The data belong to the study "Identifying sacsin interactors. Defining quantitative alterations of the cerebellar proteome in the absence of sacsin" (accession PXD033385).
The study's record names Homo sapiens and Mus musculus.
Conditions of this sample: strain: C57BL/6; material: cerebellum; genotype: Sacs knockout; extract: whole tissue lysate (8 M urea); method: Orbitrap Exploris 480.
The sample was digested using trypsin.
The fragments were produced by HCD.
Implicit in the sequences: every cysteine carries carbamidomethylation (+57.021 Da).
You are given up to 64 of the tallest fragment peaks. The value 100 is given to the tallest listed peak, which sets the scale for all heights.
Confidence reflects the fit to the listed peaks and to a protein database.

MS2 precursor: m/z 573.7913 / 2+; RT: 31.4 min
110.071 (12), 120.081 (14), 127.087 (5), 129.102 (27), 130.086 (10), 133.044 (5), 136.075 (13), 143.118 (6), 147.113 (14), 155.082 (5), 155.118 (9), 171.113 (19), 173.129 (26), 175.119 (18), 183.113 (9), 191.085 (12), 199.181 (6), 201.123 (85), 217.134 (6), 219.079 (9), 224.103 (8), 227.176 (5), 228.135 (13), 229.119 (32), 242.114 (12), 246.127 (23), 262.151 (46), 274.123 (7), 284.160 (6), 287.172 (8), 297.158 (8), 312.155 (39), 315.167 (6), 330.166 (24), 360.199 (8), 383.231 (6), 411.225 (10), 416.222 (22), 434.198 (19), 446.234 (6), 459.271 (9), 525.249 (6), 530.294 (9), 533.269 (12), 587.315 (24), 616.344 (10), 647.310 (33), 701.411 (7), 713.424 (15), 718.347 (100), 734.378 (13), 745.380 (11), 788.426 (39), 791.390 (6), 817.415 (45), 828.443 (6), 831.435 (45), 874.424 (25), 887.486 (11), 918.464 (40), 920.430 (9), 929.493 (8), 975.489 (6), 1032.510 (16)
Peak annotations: y1 +R (175.119) | y2 +S (262.151) | y4 +GD (434.198) | y5 +V (533.269) | y6 +N (647.310) | y7 +A (718.347) | y8 +V (817.415) | y9 +T (918.464) | b2 +DL (229.119) | b3 +T (330.166) | b3-H2O (312.155) | b4-H2O (411.225) | a2 (201.123)
Best match: DLTVANVGDSR (99%)
PTMs: none | Mass error: +0.3 ppm | Matched intensity: 45% | Cleavages seen: 8 of 10 | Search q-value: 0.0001 | Neutral mass: 1145.568 Da | Residues whose order the peaks leave open: D1-L2, G8-D9
Probable second peptide in the scan: LGGSPFGPAGTGK, 2+, precursor 573.30. Ions: y1 (147.113) | b2 (171.113) | b3 (228.135) | b4 (315.167) | y6 (530.294) | y7 (587.315) | y8 (734.378) | y9 (831.435) | y11 (975.489) | y12 (1032.510)